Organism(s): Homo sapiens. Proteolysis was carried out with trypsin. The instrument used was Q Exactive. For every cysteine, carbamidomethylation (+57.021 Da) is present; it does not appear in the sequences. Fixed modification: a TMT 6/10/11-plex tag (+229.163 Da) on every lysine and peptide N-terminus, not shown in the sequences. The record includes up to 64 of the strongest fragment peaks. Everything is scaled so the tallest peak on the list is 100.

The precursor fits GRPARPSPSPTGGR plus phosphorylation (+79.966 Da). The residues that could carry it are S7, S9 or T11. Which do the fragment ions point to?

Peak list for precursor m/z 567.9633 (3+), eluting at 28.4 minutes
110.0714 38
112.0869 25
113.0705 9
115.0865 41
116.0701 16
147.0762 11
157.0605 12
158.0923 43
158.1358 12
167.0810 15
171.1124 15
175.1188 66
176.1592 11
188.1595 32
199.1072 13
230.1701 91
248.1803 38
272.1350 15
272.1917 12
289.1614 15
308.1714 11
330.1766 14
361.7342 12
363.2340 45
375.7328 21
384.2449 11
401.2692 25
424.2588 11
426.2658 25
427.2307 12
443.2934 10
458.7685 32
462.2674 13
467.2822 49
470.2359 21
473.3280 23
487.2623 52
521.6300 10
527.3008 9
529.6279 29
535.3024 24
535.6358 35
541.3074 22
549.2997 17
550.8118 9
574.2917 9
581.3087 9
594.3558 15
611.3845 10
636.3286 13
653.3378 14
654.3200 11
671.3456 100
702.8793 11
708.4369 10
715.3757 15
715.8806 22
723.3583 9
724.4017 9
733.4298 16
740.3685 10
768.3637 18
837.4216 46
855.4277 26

A fit to y6 at 574.2917 and y7 at 671.3456 is obtained with S7 and not with S9. The fragment evidence, y5 at 487.2623, y6 at 574.2917 and y7 at 671.3456, agrees with S7 but not with T11. Site = S7; peptide = GRPARPS[Phospho]PSPTGGR.

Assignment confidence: 99%
Identified fragments: 175.1188 is y1, 289.1614 is y3, 487.2623 is y5, 574.2917 is y6, 671.3456 is y7, 443.2934 is b2, 611.3845 is b4, 384.2449 is b5^2, 158.0923 is y1-NH3, 272.1350 is y3-NH3, 470.2359 is y5-NH3, 653.3378 is y7-H2O, 654.3200 is y7-NH3, 740.3685 is y8-H3PO4, 837.4216 is y9-H3PO4, 581.3087 is y12-H3PO4^2, 426.2658 is b2-NH3, 594.3558 is b4-NH3, 375.7328 is b5-NH3^2, 424.2588 is b6-NH3^2, 467.2822 is b7-H3PO4^2, 535.3024 is precursor-H3PO4^3, 171.1124 is int. PT-CO, 199.1072 is int. PT, 112.0869 is imm(R-NH3), 230.1701 is tag ion, 535.6358 is precursor-H3PO4^3 M+1